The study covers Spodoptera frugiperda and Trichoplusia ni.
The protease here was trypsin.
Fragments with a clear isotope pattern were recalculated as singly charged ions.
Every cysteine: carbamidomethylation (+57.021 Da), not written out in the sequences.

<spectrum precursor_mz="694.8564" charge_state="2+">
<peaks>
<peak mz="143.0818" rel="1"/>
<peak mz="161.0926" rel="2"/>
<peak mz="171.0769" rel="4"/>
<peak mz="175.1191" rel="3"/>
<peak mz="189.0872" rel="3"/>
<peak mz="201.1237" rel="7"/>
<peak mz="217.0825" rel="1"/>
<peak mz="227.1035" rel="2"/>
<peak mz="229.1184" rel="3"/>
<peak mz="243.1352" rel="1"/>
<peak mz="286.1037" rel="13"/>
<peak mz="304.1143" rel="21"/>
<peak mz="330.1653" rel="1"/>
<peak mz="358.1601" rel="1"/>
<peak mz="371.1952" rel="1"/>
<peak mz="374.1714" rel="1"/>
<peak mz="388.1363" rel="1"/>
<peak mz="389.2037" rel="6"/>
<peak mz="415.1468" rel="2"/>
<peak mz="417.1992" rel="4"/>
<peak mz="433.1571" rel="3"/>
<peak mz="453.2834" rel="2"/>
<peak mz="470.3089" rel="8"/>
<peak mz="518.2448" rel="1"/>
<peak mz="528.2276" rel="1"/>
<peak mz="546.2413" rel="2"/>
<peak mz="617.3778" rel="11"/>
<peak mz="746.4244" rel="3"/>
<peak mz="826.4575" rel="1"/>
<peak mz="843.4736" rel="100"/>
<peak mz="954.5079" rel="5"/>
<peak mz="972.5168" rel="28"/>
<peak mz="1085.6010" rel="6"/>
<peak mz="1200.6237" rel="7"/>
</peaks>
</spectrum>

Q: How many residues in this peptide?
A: The peptide is 12 residues long.

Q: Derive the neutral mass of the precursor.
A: 1387.698 Da, calculated as (m/z − 1.00728) × 2.

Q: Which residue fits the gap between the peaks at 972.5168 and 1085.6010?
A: The gap is 113.0842, which matches leucine or isoleucine (L/I), residue mass 113.0841.

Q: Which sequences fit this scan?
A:
* STDIEPEFPVVR, 99%

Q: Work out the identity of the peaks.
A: 161.0926 [a2], 171.0769 [b2-H2O], 175.1191 [y1], 189.0872 [b2], 201.1237 [internal DI-CO], 217.0825 [internal TD], 227.1035 [internal EP], 229.1184 [internal DI], 243.1352 [internal IE], 286.1037 [b3-H2O], 304.1143 [b3], 330.1653 [internal TDI], 358.1601 [internal DIE], 374.1714 [internal PEF], 389.2037 [a4], 417.1992 [b4], 453.2834 [y4-NH3], 470.3089 [y4], 518.2448 [a5], 528.2276 [b5-H2O], 546.2413 [b5], 617.3778 [y5], 746.4244 [y6], 843.4736 [y7], 954.5079 [y8-H2O], 972.5168 [y8], 1085.6010 [y9], 1200.6237 [y10]

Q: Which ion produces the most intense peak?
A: m/z 843.4736 = y7; the last 7 residues (PEFPVVR), charge 1+.